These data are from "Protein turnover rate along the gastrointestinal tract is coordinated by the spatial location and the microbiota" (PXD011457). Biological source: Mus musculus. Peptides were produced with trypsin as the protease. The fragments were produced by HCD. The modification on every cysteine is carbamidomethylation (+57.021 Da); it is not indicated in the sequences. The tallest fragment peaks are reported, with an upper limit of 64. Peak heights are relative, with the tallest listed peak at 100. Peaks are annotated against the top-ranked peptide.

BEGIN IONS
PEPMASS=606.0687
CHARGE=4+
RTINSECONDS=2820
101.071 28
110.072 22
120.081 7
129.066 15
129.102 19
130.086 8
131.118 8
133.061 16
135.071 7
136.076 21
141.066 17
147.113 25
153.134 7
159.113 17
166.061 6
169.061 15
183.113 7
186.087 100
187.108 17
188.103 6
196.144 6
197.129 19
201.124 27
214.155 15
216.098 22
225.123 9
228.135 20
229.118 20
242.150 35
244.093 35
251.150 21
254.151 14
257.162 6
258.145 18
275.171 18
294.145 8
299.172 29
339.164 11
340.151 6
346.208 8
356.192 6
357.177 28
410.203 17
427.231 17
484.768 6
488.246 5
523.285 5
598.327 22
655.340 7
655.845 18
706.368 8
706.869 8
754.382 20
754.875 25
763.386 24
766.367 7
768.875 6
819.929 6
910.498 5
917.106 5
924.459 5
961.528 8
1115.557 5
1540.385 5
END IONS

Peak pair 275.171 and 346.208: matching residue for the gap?
They sit 71.037 apart, and that matches alanine (A) (residue mass 71.037).

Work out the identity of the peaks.
ion	m/z
imm. Q	101.071
imm. H	110.072
y1-H2O	129.102
y1-NH3	130.086
y1	147.113
b2-NH3	169.061
b2	186.087
int. NT-CO	188.103
int. ID-CO	201.124
int. LQ-CO	214.155
int. NT	216.098
int. NL	228.135
int. ID	229.118
int. LQ	242.150
int. DQ	244.093
y2-H2O	257.162
y2-NH3	258.145
y2	275.171
b3	299.172
y3	346.208
int. NLQ	356.192
int. QID	357.177
b4-NH3	410.203
b4	427.231
y8++	484.768
b5-NH3	523.285
y10++	598.327
b6	655.340
y11++	655.845
y12++	706.368
y12++ 13C	706.869
y13-H2O++	754.382
y13-NH3++	754.875
y13++	763.386
b7-NH3	766.367
y14++	819.929

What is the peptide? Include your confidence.
  ANLQIDQINTDLNLERSHAQK - 99%

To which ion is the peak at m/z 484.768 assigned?
The ion observed at m/z 484.768 is y8++. It represents the last 8 residues (LERSHAQK), charge 2+.